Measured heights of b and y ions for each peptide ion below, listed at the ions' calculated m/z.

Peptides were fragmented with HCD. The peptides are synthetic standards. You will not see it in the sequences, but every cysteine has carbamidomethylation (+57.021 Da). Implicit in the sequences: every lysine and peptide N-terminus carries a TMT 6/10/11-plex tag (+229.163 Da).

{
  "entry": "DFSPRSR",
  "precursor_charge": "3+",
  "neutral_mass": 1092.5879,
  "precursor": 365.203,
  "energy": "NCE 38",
  "msms": [[175.119, 28, "y1"], [258.156, 16, "y4++"], [262.151, 20, "y2"], [301.672, 9, "y5++"], [345.197, 100, "b1"], [375.206, 61, "y6++"], [416.729, 2, "b5++"], [460.245, 3, "b6++"], [492.266, 47, "b2"], [515.305, 5, "y4"], [579.298, 14, "b3"], [602.337, 3, "y5"]]
}

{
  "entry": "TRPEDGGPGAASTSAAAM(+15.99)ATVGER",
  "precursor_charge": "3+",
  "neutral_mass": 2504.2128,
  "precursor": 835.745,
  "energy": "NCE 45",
  "msms": [[175.119, 67, "y1"], [181.095, 5, "y3++"], [244.163, 4, "b2++"], [304.162, 5, "y2"], [331.218, 11, "b1"], [357.211, 17, "b4++"], [361.183, 18, "y3"], [414.724, 56, "b5++"], [443.235, 20, "b6++"], [460.251, 28, "y4"], [471.746, 22, "b7++"], [487.319, 17, "b2"], [520.272, 25, "b8++"], [548.783, 100, "b9++"], [561.299, 20, "y5"], [584.301, 60, "b10++"], [619.820, 41, "b11++"], [632.336, 33, "y6"], [663.336, 18, "b12++"], [713.414, 12, "b4"], [757.376, 6, "b14++"], [792.894, 3, "b15++"], [828.441, 48, "b5"], [850.409, 6, "y8"], [885.463, 8, "b6"], [942.484, 31, "b7"], [1079.515, 9, "y11"], [1096.558, 19, "b9"], [1167.596, 14, "b10"], [1238.633, 6, "b11"]]
}

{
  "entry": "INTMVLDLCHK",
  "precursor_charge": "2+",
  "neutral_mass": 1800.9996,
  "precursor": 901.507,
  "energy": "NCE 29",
  "msms": [[343.254, 66, "b1"], [376.276, 73, "y1"], [457.297, 18, "b2"], [513.335, 43, "y2"], [558.345, 19, "b3"], [673.365, 38, "y3"], [689.385, 35, "b4"], [730.384, 8, "y10++"], [786.449, 100, "y4"], [788.454, 63, "b5"], [1014.560, 33, "y6"], [1016.565, 74, "b7"], [1113.629, 17, "y7"], [1129.649, 8, "b8"], [1244.669, 10, "y8"], [1289.679, 13, "b9"], [1459.760, 17, "y10"]]
}

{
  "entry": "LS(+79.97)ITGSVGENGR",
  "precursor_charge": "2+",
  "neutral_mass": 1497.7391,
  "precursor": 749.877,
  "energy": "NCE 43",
  "msms": [[175.119, 85, "y1"], [232.140, 22, "y2"], [343.254, 100, "b1"], [346.183, 72, "y3"], [532.247, 22, "y5"], [631.316, 16, "y6"], [718.348, 16, "y7"], [775.369, 32, "y8"], [876.417, 42, "y9"], [989.501, 21, "y10"]]
}

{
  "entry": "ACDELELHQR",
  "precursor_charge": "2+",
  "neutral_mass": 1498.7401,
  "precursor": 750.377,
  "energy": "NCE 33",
  "msms": [[175.119, 88, "y1"], [301.207, 40, "b1"], [303.178, 16, "y2"], [553.320, 59, "y4"], [576.265, 100, "b3"], [663.321, 19, "b9++"], [705.307, 46, "b4"], [795.447, 18, "y6"], [818.392, 40, "b5"], [924.490, 75, "y7"], [947.434, 92, "b6"], [1060.518, 66, "b7"], [1197.577, 14, "b8"], [1199.547, 20, "y9"]]
}

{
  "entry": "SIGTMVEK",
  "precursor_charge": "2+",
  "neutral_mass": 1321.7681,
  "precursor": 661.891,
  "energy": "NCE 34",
  "msms": [[317.202, 76, "b1"], [376.276, 73, "y1"], [430.286, 58, "b2"], [487.308, 30, "b3"], [505.318, 52, "y2"], [588.355, 33, "b4"], [604.387, 39, "y3"], [719.396, 45, "b5"], [735.427, 33, "y4"], [818.464, 48, "b6"], [836.475, 27, "y5"], [893.496, 100, "y6"], [947.507, 45, "b7"], [1006.580, 45, "y7"]]
}

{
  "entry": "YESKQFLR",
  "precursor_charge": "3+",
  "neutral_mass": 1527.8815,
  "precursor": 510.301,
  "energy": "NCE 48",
  "msms": [[175.119, 100, "y1"], [288.203, 10, "y2"], [393.234, 26, "b1"], [435.271, 10, "y3"], [460.798, 4, "y5++"], [483.787, 54, "b4++"], [504.314, 7, "y6++"], [522.276, 28, "b2"], [547.816, 32, "b5++"], [563.330, 8, "y4"], [568.835, 5, "y7++"], [609.308, 12, "b3"], [621.350, 4, "b6++"], [1136.662, 2, "y7"]]
}

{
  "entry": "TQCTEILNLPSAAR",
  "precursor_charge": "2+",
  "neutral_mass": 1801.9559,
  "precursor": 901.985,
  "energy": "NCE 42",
  "msms": [[175.119, 87, "y1"], [246.156, 13, "y2"], [317.193, 11, "y3"], [331.218, 58, "b1"], [404.225, 7, "y4"], [459.276, 37, "b2"], [501.278, 60, "y5"], [614.362, 23, "y6"], [619.307, 26, "b3"], [720.355, 23, "b4"], [728.405, 17, "y7"], [841.489, 16, "y8"], [849.397, 100, "b5"], [954.573, 22, "y9"], [962.481, 48, "b6"], [1075.566, 17, "b7"], [1083.616, 8, "y10"], [1184.663, 6, "y11"], [1189.608, 18, "b8"], [1302.693, 2, "b9"], [1344.694, 6, "y12"], [1472.753, 4, "y13"]]
}